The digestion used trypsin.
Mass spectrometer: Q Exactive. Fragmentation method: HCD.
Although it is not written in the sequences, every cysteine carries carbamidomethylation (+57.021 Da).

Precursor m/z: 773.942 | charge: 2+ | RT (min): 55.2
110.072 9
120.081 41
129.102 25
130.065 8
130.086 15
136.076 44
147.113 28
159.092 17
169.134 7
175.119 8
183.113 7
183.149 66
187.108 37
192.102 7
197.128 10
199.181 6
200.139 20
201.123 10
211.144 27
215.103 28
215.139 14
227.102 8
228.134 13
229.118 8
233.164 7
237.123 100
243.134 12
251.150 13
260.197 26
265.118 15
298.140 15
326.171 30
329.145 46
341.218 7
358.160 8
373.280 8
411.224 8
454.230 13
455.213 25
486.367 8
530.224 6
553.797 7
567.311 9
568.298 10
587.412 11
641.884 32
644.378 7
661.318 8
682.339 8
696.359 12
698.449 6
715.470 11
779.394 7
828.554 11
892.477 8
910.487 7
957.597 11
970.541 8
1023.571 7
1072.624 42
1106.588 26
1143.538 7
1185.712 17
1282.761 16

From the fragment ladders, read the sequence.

The precursor sits at m/z 773.942 with charge 2+, so the neutral mass is 1545.869 Da.

y ladder from the C-terminus, baseline water + proton = 19.018:
y1 147.113: +128.095 = K
y2 260.197: +113.084 = L/I
y3 373.280: +113.083 = L/I
y4 486.367: +113.087 = L/I
y5 587.412: +101.045 = T
y6 715.470: +128.058 = Q
y7 828.554: +113.084 = L/I
y8 957.597: +129.043 = E
y9 1072.624: +115.027 = D
y10 1185.712: +113.088 = L/I
y11 1282.761: +97.049 = P
From the end of the y ladder to the whole peptide (MH+): 264.12 = tentatively T + Y, order unknown

The steps fix [264.12 Da]PLDELQTLLLK, where a mass stands for residues that they leave open. Read L as L or I.

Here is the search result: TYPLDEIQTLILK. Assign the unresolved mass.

TY weighs 264.111, for the gap of 264.12.
The peptide's calculated mass is 1545.865 Da.

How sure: 0.99
Interpreted peaks: y1-H2O at 129.102; y1-NH3 at 130.086; immonium Y at 136.076; y1 at 147.113; a2 at 237.123; y2 at 260.197; b2 at 265.118; internal-PLD at 326.171; internal-LDE at 358.160; y3 at 373.280; internal-PLDE at 455.213; y4 at 486.367; internal-PLDEI at 568.298; y5 at 587.412; y11++ at 641.884; internal-PLDEIQ at 696.359; y6-NH3 at 698.449; y6 at 715.470; y7 at 828.554; y8 at 957.597; y9 at 1072.624; y10 at 1185.712; y11 at 1282.761